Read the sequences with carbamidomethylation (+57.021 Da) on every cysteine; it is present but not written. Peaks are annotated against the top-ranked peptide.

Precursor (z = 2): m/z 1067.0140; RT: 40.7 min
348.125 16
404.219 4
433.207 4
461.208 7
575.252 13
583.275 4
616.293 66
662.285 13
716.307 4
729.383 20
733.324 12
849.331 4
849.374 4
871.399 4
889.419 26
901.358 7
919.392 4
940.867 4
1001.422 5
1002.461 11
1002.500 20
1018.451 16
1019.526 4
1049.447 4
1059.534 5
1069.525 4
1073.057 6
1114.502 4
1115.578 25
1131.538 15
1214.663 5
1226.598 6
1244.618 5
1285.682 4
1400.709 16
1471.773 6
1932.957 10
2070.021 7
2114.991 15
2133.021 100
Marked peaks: 2133.021 parent, 616.293 y6, 889.419 y8, 1115.578 y10, 1002.500 y9, 729.383 y7, 1018.451 b10, 348.125 b3, 1400.709 y13, 1131.538 b11, 575.252 b5, 662.285 b6, 733.324 b7, 1932.957 y18, 901.358 b9-H2O, 461.208 b4, 1226.598 b12-H2O, 1471.773 y14, 1244.618 b12, 1001.422 b10-NH3, 1214.663 y11, 1285.682 y12, 919.392 b9, 716.307 b7-NH3, 404.219 y4, 871.399 y8-H2O, 1114.502 b11-NH3
Ranking: {"AEM[Oxidation]LNSADAVILCLPDDAAK": "confident"}
Mods: oxidation on M3 | Elemental formula: C89H149N23O33S2 | Backbone bonds with an ion: 14 of 19 | From protein: N-acetyl-gamma-glutamyl-phosphate reductase (argC, B8H555) | Taxon: Caulobacter vibrioides | Stretches of unproven order: A1-E2, P15-D16, D17-K20

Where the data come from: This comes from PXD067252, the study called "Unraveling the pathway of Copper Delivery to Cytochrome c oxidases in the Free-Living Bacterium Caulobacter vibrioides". Biological source: Caulobacter vibrioides NA1000. The sample: strain: NA1000; material: whole cells. The protease here was trypsin. Measured on timsTOF Pro.